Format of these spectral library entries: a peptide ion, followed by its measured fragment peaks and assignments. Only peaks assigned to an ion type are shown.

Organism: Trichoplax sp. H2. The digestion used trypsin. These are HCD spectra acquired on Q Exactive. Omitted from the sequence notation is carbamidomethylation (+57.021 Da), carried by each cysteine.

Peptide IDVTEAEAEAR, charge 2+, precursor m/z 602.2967
86.097 100 imm(L/I)
201.123 18 a2
229.117 33 b2
246.155 18 y2
446.232 9 y4
646.314 39 y6
775.352 33 y7
876.394 43 y8
ID confidence: confident

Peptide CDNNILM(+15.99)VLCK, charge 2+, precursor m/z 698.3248
129.102 100 y1-H2O
130.087 27 y1-NH3
133.043 34 a1
147.112 39 y1
276.063 42 b2
307.143 52 y2
420.227 31 y3
504.152 31 b4
519.298 29 y4
715.421 38 y6-CH4SO
779.427 34 y6
ID confidence: confident

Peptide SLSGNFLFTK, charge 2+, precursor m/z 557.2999
84.081 11 imm(K-NH3)
86.097 59 imm(L/I)
87.056 11 imm(N)
120.081 13 imm(F)
129.102 14 y1-H2O
130.086 3 y1-NH3
147.113 13 y1
173.128 100 a2
201.123 21 b2
248.161 3 y2
395.230 4 y3
508.312 4 y4
826.439 3 y7
913.480 15 y8
ID confidence: confident

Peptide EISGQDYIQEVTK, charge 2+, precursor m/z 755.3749
129.102 24 y1-H2O
130.086 7 y1-NH3
136.075 17 imm(Y)
147.113 23 y1
215.139 89 a2
225.124 6 b2-H2O
243.134 9 b2
248.159 22 y2
273.119 11 internal SGQ
312.154 11 b3-H2O
347.229 10 y3
476.273 7 y4
587.309 7 y5-NH3
604.325 30 y5
612.262 8 b6-H2O
717.409 7 y6
880.473 25 y7
995.495 24 y8
1123.578 9 y9
1180.577 9 y10
1249.607 100 y11-H2O
1267.602 23 y11
ID confidence: confident